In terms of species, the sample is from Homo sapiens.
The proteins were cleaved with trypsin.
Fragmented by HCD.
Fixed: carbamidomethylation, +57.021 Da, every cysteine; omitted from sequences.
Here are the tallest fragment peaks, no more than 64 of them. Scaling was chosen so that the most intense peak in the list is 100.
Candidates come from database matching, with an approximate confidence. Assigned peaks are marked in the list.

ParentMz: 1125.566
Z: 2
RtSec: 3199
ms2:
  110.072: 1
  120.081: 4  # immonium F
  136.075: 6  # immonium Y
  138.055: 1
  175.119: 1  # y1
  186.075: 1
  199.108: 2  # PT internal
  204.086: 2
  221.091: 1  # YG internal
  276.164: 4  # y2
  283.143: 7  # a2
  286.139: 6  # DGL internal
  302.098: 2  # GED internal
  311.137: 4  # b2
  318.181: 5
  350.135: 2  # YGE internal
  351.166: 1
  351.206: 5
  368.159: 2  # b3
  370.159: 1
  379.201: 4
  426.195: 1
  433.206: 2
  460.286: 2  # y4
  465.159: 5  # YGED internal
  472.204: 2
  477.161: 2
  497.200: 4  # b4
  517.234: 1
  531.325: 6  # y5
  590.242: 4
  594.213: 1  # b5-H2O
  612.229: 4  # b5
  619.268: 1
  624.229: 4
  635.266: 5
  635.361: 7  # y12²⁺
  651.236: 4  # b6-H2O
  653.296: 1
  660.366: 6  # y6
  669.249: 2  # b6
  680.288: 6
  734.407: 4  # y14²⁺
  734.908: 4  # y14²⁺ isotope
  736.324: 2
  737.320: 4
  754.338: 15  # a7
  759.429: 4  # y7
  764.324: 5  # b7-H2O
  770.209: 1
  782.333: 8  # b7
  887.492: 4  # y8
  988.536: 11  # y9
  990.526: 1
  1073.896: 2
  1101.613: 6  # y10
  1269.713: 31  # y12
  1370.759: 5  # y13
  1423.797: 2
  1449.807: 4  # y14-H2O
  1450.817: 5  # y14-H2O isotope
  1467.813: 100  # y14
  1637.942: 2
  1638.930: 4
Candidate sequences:
#1 FYGEDGLPTPALTQVEAAITR via the M+1 peak [0.90]
Mods: none
Molecular formula: C101H157N25O33
Matched intensity: 80%
Source protein: Neuferricin (CYB5D2, Q8WUJ1)
Location: 137-157
Organism: Homo sapiens
Precursor neutral mass: 2249.117 Da (M+1 peak)